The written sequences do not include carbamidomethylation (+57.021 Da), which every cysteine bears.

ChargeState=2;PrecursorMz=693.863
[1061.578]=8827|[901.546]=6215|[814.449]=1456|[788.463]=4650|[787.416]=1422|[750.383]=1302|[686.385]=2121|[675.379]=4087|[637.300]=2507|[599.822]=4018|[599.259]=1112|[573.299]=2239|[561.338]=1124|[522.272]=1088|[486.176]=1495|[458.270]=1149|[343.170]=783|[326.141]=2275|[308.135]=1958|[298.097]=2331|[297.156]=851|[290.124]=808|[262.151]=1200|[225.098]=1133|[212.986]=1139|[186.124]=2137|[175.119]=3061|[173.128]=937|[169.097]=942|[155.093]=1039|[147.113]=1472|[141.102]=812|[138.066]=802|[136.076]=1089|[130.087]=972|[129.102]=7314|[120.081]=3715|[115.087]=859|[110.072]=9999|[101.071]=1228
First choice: TSHCLINSVLSR
How sure: high, 99%
Other candidates: -
PTMs: only the fixed ones | Chemical formula: C57H99N19O19S | Share of listed intensity explained: 55% | Backbone bonds with an ion: 8 of 11 | Neutral mass: 1385.711 Da
Peak identities: 110.072 [imm(H)], 1061.578 [y9+], 901.546 [y8+], 788.463 [y7+], 675.379 [y6+], 599.822 [y10++], 175.119 [y1+], 298.097 [internal HC], 308.135 [b3-H2O+], 486.176 [b4+], 262.151 [y2+], 225.098 [internal SH], 561.338 [y5+], 599.259 [b5+]

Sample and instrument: Derived from Dreissena polymorpha. Proteolytic enzyme: trypsin. Analysis was carried out on Q Exactive.